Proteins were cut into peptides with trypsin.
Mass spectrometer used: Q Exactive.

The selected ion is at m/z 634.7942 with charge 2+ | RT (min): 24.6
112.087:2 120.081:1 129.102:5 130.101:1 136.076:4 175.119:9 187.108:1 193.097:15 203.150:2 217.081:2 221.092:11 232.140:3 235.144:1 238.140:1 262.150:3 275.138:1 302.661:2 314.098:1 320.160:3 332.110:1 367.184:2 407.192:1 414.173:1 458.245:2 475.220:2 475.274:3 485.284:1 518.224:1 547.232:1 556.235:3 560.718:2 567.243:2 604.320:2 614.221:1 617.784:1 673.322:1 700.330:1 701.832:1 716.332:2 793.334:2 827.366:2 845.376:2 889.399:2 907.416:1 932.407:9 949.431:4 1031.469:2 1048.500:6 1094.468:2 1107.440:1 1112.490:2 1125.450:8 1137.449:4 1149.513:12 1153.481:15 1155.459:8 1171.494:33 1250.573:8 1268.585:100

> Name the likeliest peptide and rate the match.
GYVSEEESGRR - almost certain

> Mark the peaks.
1268.585,p
193.097,a2
221.092,b2
175.119,y1
932.407,y8-NH3
1048.500,y9
949.431,y8
136.076,Imm-Y
320.160,b3
475.274,y4
1031.469,y9-NH3
716.332,y6-NH3
112.087,Imm-R-NH3
367.184,y6++
845.376,y7-NH3
1094.468,b10
604.320,y5
302.661,y5++
458.245,y4-NH3
475.220,y8++
407.192,b4
518.224,b5-H2O

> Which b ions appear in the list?
b2, b3, b4 and b10.